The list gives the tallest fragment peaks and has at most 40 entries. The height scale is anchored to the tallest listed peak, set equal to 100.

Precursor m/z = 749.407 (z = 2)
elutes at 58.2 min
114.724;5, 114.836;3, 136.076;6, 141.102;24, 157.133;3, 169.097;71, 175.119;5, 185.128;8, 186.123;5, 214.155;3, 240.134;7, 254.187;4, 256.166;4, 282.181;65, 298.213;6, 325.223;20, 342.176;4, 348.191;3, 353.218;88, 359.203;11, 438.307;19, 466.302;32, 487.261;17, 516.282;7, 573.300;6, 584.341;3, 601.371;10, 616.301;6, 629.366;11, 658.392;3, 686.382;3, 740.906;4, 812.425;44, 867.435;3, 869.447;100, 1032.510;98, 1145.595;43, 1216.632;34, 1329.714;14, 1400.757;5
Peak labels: 175.119 y1; 359.203 y3; 487.261 y5; 616.301 y6; 812.425 y8; 869.447 y9; 1032.510 y10; 1145.595 y11; 573.300 y11^2; 1216.632 y12; 1329.714 y13; 1400.757 y14; 169.097 b2; 282.181 b3; 353.218 b4; 466.302 b5; 629.366 b6; 686.382 b7; 342.176 y3-NH3; 141.102 a2; 254.187 a3; 325.223 a4; 438.307 a5; 601.371 a6; 658.392 a7; 157.133 AL-CO internal; 185.128 AL internal; 256.166 ALA internal; 298.213 LAL internal; 348.191 ALY internal; 136.076 imm Y
Sequence: PALALYGPVEGAPSR
Est. probability: 0.99
PTMs: none
Elemental formula: C68H108N18O20
Calculated monoisotopic mass: 1496.7987 Da
Backbone bonds with an ion: 11 of 14
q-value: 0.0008
Protein match: Peptidase M16 domain protein (Pden_4314, A1BA34)
Position in protein: 398-412
Protein's organism: Paracoccus denitrificans
Observed mass: 1496.799 Da
Order not fixed by the main ion series: P8-V9, G11-A12, P13-S14

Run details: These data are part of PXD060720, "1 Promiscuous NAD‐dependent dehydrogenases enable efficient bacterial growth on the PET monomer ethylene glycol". Biological source: Paracoccus denitrificans SD1. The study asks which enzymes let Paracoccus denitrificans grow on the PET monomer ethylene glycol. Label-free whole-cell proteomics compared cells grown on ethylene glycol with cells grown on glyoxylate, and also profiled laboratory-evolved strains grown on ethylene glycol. The digestion used trypsin. The measurements used Orbitrap Exploris 480 as the mass spectrometer and HCD for fragmentation.